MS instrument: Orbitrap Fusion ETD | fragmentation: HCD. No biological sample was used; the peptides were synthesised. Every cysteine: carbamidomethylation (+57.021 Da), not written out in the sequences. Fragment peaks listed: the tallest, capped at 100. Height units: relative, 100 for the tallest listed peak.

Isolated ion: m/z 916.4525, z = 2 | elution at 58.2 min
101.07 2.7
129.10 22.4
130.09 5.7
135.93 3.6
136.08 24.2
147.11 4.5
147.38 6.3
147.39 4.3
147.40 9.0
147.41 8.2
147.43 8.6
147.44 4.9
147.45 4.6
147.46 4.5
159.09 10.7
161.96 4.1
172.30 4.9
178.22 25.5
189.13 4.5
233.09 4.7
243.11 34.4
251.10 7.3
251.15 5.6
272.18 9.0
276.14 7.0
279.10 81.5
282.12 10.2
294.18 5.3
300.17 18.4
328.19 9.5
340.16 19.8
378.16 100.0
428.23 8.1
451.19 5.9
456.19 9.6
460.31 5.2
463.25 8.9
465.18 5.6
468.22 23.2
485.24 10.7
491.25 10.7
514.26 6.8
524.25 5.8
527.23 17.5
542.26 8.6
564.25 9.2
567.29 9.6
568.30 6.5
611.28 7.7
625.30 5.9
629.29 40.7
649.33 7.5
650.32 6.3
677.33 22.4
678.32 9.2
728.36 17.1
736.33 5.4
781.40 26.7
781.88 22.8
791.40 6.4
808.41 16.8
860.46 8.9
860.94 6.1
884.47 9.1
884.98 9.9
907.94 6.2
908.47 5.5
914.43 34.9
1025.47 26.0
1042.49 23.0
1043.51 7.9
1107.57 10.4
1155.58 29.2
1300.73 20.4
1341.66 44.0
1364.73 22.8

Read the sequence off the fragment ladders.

Charge 2+ and m/z 916.4525 put the neutral mass of the precursor at 1830.890 Da.

In the y series, reading runs from the C-terminus and begins at water plus a proton (19.018):
y? 485.24: +466.22 = an unassigned stretch
y? 542.26: +57.02 = G
y? 629.29: +87.03 = S
y? 728.36: +99.07 = V
y? 914.43: +186.07 = W
y? 1042.49: +128.06 = Q
y? 1155.58: +113.09 = L/I
y? 1341.66: +186.08 = W
Going from the last y ion to the whole peptide (MH+): 490.24 = an unassigned stretch

b ions: N-terminus first, starting mass one proton (1.007):
b2 279.10: +278.09 = tentatively D + Y, or F + M, or M + M(+15.99), order unknown
b3 378.16: +99.06 = V
b4 491.25: +113.09 = L/I
b5 677.33: +186.08 = W

Result: <gap 278.09>VLWLQWVSG<gap 466.22>, incomplete where a mass is shown. Mass does not tell L from I, so L stands for either.

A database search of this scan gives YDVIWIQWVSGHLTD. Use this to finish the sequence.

278.09: YD, 278.090 by calculation
466.22: HLTD, 466.218 by calculation
The peptide's calculated mass is 1830.894 Da.

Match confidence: near certain, 99%
What each peak is: 485.24 [y4], 542.26 [y5], 629.29 [y6], 728.36 [y7], 914.43 [y8], 1042.49 [y9], 1155.58 [y10], 1341.66 [y11], 279.10 [b2], 378.16 [b3], 491.25 [b4], 677.33 [b5], 611.28 [y6-H2O], 1025.47 [y9-NH3], 251.10 [a2], 463.25 [a4], 649.33 [a5], 907.94 [prec-NH3++], 251.15 [HL internal], 272.18 [IW-CO internal], 282.12 [SGH internal], 300.17 [IW internal], 328.19 [DVI internal], 428.23 [WIQ internal], 514.26 [DVIW internal], 101.07 [immonium Q], 136.08 [immonium Y], 159.09 [immonium W], 1043.51 [y9 M+1]